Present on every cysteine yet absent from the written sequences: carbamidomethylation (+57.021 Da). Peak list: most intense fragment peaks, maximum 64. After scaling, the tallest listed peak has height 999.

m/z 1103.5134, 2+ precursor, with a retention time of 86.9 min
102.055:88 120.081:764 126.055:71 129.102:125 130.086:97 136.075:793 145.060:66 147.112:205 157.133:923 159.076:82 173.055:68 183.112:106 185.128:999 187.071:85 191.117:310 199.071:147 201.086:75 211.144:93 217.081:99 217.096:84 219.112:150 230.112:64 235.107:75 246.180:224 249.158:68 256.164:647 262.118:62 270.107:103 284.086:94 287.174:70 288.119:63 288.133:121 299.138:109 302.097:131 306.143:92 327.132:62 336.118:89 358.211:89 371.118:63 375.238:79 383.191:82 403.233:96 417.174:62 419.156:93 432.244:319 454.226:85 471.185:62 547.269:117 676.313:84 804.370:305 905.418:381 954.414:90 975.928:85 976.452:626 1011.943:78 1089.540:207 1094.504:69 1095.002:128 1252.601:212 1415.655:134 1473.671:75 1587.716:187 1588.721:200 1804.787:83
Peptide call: AIAFSEN(deam)GYYLATGAEDGEVK
Probability: 75%
Measured neutral mass: 2205.012 Da
Peak annotations: 185.128 -> b2; 157.133 -> a2; 136.075 -> imm Y; 120.081 -> imm F; 256.164 -> b3; 976.452 -> y10; 905.418 -> y9; 432.244 -> y4; 191.117 -> internal AF-28; 804.370 -> y8; 246.180 -> y2; 1252.601 -> y12; 1089.540 -> y11; 147.112 -> y1; 1588.721 -> y15 iso1; 1587.716 -> y15; 219.112 -> internal AF; 199.071 -> internal SE-18; 1415.655 -> y13; 302.097 -> internal EN(deam)G; 1095.002 -> parent-17^2; 129.102 -> y1-18; 288.133 -> internal AFS-18; 547.269 -> y5; 299.138 -> internal YY-28; 217.081 -> internal SE; 130.086 -> y1-17; 403.233 -> b4; 284.086 -> internal EN(deam)G-18; 306.143 -> internal AFS; 954.414 -> b9; 336.118 -> internal N(deam)GY; 102.055 -> imm E; 187.071 -> internal GE; 975.928 -> y18^2; 217.096 -> internal FS-18; 676.313 -> y6; 159.076 -> internal TG; 375.238 -> a4; 201.086 -> internal AE; 235.107 -> internal FS; 1094.504 -> parent-18^2; 173.055 -> internal N(deam)G; 145.060 -> internal N(deam)G-28; 230.112 -> internal ATG; 327.132 -> internal YY

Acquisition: Organism(s): Brugia malayi. Worm lysis in SDS/DTT, FASP trypsin digestion, optional Fbs1-GYR N-glycopeptide enrichment, PNGase F deglycosylation in 18O water; nanoLC C18 (Aurora 25 cm) 180 min gradient, Q Exactive, top-10 stepped-energy HCD, technical triplicates. Sample conditions: material: microfilariae; time: microfilariae; treatment: PNGase F deglycosylation in 18O water; extract: total tryptic peptides (no enrichment). The digest was prepared with trypsin. Tandem mass spectra were obtained on Q Exactive by means of HCD fragmentation.